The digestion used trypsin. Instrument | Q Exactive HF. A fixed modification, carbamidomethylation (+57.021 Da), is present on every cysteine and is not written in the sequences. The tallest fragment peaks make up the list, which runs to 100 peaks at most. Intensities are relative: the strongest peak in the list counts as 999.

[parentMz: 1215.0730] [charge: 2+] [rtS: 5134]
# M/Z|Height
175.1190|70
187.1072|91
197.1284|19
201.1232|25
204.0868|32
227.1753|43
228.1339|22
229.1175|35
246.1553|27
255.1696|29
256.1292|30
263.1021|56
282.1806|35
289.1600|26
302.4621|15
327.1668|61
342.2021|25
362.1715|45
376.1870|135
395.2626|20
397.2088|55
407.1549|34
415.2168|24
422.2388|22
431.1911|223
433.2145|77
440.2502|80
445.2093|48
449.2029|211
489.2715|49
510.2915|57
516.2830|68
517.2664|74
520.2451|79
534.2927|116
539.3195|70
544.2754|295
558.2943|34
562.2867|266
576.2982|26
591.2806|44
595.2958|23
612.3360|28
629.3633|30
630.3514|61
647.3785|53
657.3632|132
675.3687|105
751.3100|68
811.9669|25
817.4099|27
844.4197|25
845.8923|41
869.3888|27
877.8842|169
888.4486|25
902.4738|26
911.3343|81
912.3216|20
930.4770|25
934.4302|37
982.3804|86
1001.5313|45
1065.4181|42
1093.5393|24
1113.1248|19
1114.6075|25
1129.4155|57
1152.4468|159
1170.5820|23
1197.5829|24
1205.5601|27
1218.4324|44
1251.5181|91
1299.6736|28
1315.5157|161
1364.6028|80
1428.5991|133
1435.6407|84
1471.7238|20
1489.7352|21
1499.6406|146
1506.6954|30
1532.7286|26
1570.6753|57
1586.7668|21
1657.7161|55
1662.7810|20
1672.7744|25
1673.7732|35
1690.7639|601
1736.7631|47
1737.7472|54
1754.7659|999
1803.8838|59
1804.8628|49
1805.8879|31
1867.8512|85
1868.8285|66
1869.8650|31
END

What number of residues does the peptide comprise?
The peptide has 23 residues.

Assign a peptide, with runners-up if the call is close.
SVFDLLPSAALVSM[+15.9949]ACCASGSNR - 90%

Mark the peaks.
* 175.1190 = y1
* 187.1072 = b2
* 201.1232 = internal DL-CO
* 227.1753 = internal LL
* 229.1175 = internal DL
* 256.1292 = internal PSA
* 263.1021 = internal FD
* 289.1600 = y2
* 327.1668 = internal PSAA
* 342.2021 = internal DLL
* 362.1715 = internal VFD
* 376.1870 = y3
* 431.1911 = b4-H2O
* 433.2145 = y4
* 440.2502 = internal PSAAL
* 449.2029 = b4
* 489.2715 = internal FDLL
* 520.2451 = y5
* 534.2927 = a5
* 539.3195 = internal PSAALV
* 544.2754 = b5-H2O
* 562.2867 = b5
* 591.2806 = y6
* 647.3785 = a6
* 657.3632 = b6-H2O
* 675.3687 = b6
* 751.3100 = y7
* 877.8842 = y17++
* 911.3343 = y8
* 930.4770 = b9
* 934.4302 = y18++
* 982.3804 = y9
* 1001.5313 = b10
* 1065.4181 = y10-CH4SO
* 1114.6075 = b11
* 1129.4155 = y10
* 1152.4468 = y11-CH4SO
* 1251.5181 = y12-CH4SO
* 1315.5157 = y12
* 1364.6028 = y13-CH4SO
* 1428.5991 = y13
* 1435.6407 = y14-CH4SO
* 1499.6406 = y14
* 1570.6753 = y15
* 1657.7161 = y16
* 1690.7639 = y17-CH4SO
* 1736.7631 = y17-H2O
* 1737.7472 = y17-NH3
* 1754.7659 = y17
* 1867.8512 = y18

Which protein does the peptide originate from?
Glycogen debranching enzyme (A0A7M7IZC2), residues 710 to 732 (not unique: other genes encoding it, 2).

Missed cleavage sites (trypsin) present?
No missed cleavages.

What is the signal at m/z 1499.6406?
mz=1499.6406; ion=y14; description=the last 14 residues (ALVSMACCASGSNR), charge 1+

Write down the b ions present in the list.
b2, b4, b5, b6, b9, b10 and b11.